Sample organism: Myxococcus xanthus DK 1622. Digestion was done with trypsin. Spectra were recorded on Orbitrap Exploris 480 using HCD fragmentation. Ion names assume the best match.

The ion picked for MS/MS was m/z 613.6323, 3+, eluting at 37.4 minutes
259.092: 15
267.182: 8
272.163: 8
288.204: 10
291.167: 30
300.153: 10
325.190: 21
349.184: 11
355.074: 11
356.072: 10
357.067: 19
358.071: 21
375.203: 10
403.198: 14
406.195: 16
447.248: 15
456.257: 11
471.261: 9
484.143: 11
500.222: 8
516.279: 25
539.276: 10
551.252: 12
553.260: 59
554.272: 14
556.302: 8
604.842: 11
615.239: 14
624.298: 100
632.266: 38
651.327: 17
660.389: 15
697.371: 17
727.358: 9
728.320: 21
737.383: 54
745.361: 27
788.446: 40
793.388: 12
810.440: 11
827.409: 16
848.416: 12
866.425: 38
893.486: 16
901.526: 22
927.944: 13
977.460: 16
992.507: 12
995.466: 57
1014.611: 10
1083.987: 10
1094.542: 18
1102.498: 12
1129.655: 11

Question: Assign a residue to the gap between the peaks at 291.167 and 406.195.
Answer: Spacing 115.028 -> aspartate (D), residue mass 115.027.

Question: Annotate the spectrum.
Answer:
291.167	y3
406.195	y4
553.260	y5
624.298	y6
737.383	y7
866.425	y8
995.466	y9
1094.542	y10
632.266	b6
1102.498	b10
848.416	y8-H2O
977.460	y9-H2O
615.239	b6-NH3
728.320	b7-NH3
259.092	int(EE)
403.198	int(PTGF)
516.279	int(PTGFI)

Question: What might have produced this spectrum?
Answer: DNPTGFIVEELAFDGSK [99%]

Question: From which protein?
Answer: Desaturase (MXAN_2696, Q1D8W0), residues 273 to 289.